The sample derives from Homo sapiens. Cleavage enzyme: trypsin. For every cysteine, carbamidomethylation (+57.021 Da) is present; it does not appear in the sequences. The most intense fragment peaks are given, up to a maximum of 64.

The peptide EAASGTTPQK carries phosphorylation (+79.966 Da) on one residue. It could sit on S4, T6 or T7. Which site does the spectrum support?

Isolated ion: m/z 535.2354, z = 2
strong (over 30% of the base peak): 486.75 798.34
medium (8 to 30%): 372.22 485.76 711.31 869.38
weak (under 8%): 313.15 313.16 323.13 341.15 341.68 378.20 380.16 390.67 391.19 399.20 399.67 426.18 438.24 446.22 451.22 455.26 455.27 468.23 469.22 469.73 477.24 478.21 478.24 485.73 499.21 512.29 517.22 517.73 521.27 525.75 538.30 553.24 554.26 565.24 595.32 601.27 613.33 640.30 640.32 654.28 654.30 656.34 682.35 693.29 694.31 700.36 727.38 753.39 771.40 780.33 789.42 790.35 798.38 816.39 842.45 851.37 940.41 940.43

ion(s): b6 at 517.22 and y4 at 553.24 | fits: T7 | does not fit: T6. With the modification on T7 there is a fit to y4 at 553.24, y5 at 654.28 and y6 at 711.31; with it on S4 there is not. The modification is assigned to T7: EAASGTT[Phospho]PQK.

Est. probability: 99%
Ion assignments: y7 = 798.34; y6 = 711.31; y8 = 869.38; y3 = 372.22; y5 = 654.28; y4-H3PO4 = 455.26; y6-H3PO4 = 613.33; y7-H3PO4 = 700.36; y4 = 553.24; b4-H2O = 341.15; y8-H3PO4 = 771.40; y7^2 = 399.67; y7-H2O^2 = 390.67; y8-H2O = 851.37; y6-H2O = 693.29; y9-H3PO4 = 842.45; y8-H2O^2 = 426.18; y7-H2O = 780.33; b6 = 517.22; b6-H2O = 499.21; y9 = 940.41